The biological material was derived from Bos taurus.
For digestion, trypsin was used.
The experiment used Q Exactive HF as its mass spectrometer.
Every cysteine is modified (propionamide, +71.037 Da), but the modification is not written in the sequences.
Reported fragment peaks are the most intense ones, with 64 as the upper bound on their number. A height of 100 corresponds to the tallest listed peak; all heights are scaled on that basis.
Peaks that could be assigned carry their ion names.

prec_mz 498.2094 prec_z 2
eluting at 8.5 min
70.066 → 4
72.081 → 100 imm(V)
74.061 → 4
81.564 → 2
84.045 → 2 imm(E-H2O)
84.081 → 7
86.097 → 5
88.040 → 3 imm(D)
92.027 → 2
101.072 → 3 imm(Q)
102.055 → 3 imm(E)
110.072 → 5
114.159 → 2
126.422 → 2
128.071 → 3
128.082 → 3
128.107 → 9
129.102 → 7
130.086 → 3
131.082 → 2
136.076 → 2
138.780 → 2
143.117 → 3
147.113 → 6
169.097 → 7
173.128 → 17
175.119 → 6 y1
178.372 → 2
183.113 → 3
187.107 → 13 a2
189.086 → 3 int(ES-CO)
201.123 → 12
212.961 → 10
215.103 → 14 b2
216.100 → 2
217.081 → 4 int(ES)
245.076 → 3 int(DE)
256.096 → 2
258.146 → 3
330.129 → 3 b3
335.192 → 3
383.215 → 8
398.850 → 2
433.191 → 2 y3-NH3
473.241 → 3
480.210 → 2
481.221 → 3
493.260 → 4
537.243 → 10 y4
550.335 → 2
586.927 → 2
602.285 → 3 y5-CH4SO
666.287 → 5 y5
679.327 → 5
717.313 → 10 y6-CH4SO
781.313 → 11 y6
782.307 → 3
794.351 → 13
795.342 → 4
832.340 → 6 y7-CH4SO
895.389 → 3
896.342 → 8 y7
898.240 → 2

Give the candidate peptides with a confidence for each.
VDDESM[+15.9949]QR
Estimated confidence: almost certain, 99%

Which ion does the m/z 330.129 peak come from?
Ion b3 is the peak at m/z 330.129: the first 3 residues (VDD), charge 1+.